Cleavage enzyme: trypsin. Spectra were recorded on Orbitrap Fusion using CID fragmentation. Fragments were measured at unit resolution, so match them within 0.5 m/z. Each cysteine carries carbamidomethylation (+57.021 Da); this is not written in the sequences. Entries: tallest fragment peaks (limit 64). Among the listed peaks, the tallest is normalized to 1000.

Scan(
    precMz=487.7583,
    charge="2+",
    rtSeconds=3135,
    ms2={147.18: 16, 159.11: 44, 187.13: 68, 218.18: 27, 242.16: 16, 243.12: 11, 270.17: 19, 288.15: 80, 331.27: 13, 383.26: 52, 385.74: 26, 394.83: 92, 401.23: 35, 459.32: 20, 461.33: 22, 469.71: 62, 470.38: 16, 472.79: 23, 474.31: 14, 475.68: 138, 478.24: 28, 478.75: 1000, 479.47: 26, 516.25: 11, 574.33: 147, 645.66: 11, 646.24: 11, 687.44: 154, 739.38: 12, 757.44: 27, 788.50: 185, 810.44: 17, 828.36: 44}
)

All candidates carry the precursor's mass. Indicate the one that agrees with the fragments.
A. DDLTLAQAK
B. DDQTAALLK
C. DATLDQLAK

DATLDQLAK, candidate C.

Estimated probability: 99%
Fragment ions:
147.18	y1
159.11	a2
187.13	b2
218.18	y2
270.17	b3-H2O
288.15	b3
331.27	y3
383.26	b4-H2O
385.74	y7-H2O++
394.83	y7++
401.23	b4
459.32	y4
478.75	parent-H2O++
516.25	b5
574.33	y5
687.44	y6
739.38	b7-H2O
757.44	b7
788.50	y7
810.44	b8-H2O
828.36	b8